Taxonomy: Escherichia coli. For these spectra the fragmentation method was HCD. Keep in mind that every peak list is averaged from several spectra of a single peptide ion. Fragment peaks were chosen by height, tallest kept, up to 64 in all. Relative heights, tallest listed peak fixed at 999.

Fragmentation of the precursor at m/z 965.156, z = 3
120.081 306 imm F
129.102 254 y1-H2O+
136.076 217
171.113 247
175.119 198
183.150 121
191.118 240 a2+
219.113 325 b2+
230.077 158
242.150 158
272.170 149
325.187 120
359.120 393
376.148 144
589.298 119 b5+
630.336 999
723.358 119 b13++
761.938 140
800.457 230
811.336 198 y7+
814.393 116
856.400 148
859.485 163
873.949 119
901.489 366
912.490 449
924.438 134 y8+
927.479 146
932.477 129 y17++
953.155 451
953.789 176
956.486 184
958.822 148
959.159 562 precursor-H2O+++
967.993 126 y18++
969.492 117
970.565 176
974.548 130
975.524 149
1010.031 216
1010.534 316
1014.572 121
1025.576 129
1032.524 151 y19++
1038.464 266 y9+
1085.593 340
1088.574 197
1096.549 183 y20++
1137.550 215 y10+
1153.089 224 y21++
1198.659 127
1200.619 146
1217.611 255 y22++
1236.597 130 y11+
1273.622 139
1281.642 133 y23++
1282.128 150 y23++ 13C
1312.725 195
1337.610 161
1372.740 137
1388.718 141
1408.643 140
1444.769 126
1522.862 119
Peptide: AFLQELQEASDRGIVVVNLTQC(cam)MSGK [99%]
Elemental formula: C123H205N35O41S2
Bond coverage: 14 of 25
Organism: Escherichia coli
Order taken from the database: A1-F2, S10-G13, I14-V15, T20-K26